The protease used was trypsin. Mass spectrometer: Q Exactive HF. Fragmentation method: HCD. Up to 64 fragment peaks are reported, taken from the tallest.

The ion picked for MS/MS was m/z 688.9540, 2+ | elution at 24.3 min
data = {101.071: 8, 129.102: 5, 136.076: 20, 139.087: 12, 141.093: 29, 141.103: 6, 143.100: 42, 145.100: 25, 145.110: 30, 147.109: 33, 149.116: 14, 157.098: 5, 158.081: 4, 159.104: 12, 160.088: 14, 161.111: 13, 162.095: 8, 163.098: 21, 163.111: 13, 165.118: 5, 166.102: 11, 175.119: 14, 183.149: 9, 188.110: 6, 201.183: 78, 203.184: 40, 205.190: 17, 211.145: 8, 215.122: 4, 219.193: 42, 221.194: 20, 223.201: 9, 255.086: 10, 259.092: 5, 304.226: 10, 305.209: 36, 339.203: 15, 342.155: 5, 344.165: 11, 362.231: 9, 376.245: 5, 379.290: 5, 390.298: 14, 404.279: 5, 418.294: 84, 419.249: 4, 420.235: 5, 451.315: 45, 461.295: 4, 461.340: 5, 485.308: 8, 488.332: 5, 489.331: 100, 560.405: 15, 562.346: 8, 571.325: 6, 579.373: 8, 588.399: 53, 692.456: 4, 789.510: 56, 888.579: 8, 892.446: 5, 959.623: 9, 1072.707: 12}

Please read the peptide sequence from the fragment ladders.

A precursor at m/z 688.9540 with charge 2+ means a neutral mass of 1375.893 Da.

y-ion ladder, read starting at the C-terminus, from H2O plus a proton (19.018):
y1 451.315: +432.297 = K(+304.21)
y2 579.373: +128.058 = Q
y3 692.456: +113.083 = L/I
y4 789.510: +97.054 = P
y5 888.579: +99.069 = V
Interval from the last y ion to the full peptide (MH+): 488.32 = possibly A + L/I, after taking off the terminal +304.21 (order not shown)

Beginning at a proton (1.007), read the b ions from the N-terminus:
b1 418.294: +417.287 = L/I with the terminal +304.21
b2 489.331: +71.037 = A
b3 588.399: +99.068 = V

The peptide comes out as [iTRAQ8plex]-LAVPLQK[iTRAQ8plex], calculated mass 1375.901 Da. The mass differences alone cannot distinguish L from I.

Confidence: secure
Fragment annotation:
b2	489.331
b1	418.294
y4	789.510
b3	588.399
y1	451.315
whole tag	305.209
a3	560.405
int(PLQ)	339.203
a1	390.298
y2	579.373
imm(Q)	101.071
y2-NH3	562.346
y5	888.579
a2	461.340
y3	692.456